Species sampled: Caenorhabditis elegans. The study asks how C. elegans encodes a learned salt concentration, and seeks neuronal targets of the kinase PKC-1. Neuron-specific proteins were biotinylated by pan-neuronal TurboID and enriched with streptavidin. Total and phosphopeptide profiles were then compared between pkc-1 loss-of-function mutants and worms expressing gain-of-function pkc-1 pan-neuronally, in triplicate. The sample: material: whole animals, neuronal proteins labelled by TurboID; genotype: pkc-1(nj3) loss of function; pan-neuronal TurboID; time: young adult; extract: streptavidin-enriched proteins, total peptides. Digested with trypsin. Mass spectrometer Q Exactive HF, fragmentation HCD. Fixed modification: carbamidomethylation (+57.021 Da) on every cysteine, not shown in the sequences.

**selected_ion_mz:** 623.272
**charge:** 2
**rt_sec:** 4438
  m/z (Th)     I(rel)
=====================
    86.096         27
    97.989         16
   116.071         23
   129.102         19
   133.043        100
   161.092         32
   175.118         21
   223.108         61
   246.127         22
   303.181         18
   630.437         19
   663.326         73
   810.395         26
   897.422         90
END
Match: TSCSFSAAMQR (prob. 99%)
Modified residues: only the fixed ones | Intensity explained: 66% | Source protein: Multifunctional protein pyr-1 (pyr-1, Q18990)
Ions assigned: 175.118 (y1), 303.181 (y2), 663.326 (y6), 810.395 (y7), 897.422 (y8), 161.092 (a2), 133.043 (Imm-C(cam))